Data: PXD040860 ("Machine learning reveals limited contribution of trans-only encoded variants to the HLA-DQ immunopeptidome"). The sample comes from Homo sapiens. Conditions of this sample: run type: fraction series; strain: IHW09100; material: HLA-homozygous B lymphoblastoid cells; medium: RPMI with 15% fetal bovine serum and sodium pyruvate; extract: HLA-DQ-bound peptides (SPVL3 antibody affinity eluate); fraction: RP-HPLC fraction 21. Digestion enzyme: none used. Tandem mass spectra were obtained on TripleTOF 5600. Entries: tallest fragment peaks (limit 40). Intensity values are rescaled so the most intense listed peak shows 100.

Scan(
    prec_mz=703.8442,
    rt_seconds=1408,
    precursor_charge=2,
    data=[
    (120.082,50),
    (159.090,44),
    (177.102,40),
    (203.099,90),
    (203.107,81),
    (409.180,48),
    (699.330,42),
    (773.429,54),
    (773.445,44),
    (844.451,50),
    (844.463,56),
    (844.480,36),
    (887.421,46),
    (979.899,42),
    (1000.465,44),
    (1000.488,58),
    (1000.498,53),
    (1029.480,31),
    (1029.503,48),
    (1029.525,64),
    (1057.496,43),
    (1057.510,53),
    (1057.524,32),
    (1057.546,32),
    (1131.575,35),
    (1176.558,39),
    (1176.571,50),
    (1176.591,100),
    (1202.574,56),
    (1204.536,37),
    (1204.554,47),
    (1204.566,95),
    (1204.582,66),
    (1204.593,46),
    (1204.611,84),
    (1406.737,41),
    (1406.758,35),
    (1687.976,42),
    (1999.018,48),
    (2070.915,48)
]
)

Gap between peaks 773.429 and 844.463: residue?
The residue matching the gap of 71.034 is alanine (A), residue mass 71.037.

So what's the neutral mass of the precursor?
1405.674 Da; that is (m/z − 1.00728) times 2.

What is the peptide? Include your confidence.
GFAGDDAPRAVFPS (very strong)

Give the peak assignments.
120.082 -> imm. F, 177.102 -> a2+, 203.099 -> y2+, 773.429 -> y7+, 844.463 -> y8+, 887.421 -> b9+, 1029.503 -> a11+, 1057.496 -> y10-NH3+, 1057.510 -> b11+, 1131.575 -> y11+, 1176.571 -> a12+, 1202.574 -> y12+, 1204.582 -> b12+

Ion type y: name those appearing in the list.
y2, y7, y8, y11 and y12.

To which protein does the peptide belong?
Actin, cytoplasmic 2 (ACTG1, P63261), residues 20 to 33 (shared; other genes: 9).